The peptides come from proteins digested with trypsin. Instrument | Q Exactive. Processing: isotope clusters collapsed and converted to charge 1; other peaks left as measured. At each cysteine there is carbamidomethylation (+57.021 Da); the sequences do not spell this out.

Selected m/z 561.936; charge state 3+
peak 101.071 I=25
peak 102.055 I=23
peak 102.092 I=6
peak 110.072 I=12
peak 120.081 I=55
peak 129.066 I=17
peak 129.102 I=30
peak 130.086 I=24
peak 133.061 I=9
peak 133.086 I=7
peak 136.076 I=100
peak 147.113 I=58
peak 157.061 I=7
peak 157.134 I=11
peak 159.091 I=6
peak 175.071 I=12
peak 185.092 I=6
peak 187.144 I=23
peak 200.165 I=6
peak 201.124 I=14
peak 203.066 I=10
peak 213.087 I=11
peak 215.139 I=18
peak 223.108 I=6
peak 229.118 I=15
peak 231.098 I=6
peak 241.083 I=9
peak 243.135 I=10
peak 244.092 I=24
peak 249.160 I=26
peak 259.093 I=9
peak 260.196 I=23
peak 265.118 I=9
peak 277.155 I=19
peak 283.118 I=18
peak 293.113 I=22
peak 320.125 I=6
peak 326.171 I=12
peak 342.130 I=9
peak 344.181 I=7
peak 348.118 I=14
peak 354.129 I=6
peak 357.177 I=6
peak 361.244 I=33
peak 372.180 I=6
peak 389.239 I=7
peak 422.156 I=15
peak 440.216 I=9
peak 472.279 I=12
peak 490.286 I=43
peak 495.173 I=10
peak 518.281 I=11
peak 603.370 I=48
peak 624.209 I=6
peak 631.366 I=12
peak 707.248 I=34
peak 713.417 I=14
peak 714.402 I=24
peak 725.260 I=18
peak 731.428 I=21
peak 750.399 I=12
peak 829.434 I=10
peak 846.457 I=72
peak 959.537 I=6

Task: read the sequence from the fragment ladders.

Neutral precursor mass: 1682.786 Da, from m/z 561.936 at charge 3+.

The y series goes from the C-terminus, and its starting value is water plus a proton (19.018):
y1 147.113: +128.095 = K
y2 260.196: +113.083 = L/I
y3 361.244: +101.048 = T
y4 490.286: +129.042 = E
y5 603.370: +113.084 = L/I
y6 731.428: +128.058 = Q
y7 846.457: +115.029 = D
y8 959.537: +113.080 = L/I
Intact peptide (MH+) less the final y ion: 724.26 = a gap, not read here

b ions, from the N-terminus, starting at a proton (1.007):
b2 203.066: +202.059 = a mass that would fit A + M, or D + S
b4 495.173: +292.107 = a mass that would fit E + Y
b5 624.209: +129.036 = E
b6 725.260: +101.051 = T

Partial sequence: {202.059}{292.107}ETLDQLETLK. Any L could be I.

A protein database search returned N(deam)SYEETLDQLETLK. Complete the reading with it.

The gap of 202.059 is N(deam)S, calculated 202.059.
The gap of 292.107 is YE, calculated 292.106.
Whole peptide: calculated 1682.789 Da, measured 1682.786.

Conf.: near certain, 98%
What each peak is:
101.071  imm(Q)
102.055  imm(E)
129.102  y1-H2O
130.086  y1-NH3
136.076  imm(Y)
147.113  y1
175.071  a2
187.144  internal TL-CO
201.124  internal LD-CO
203.066  b2
213.087  internal ET-H2O
215.139  internal TL
229.118  internal LD
231.098  internal ET
241.083  internal EE-H2O
243.135  internal LE
244.092  internal DQ
259.093  internal EE
260.196  y2
265.118  internal YE-CO
293.113  internal YE
326.171  internal ETL-H2O
344.181  internal ETL
348.118  b3-H2O
357.177  internal LDQ
361.244  y3
422.156  internal YEE
472.279  y4-H2O
490.286  y4
495.173  b4
603.370  y5
624.209  b5
707.248  b6-H2O
713.417  y6-H2O
714.402  y6-NH3
725.260  b6
731.428  y6
829.434  y7-NH3
846.457  y7
959.537  y8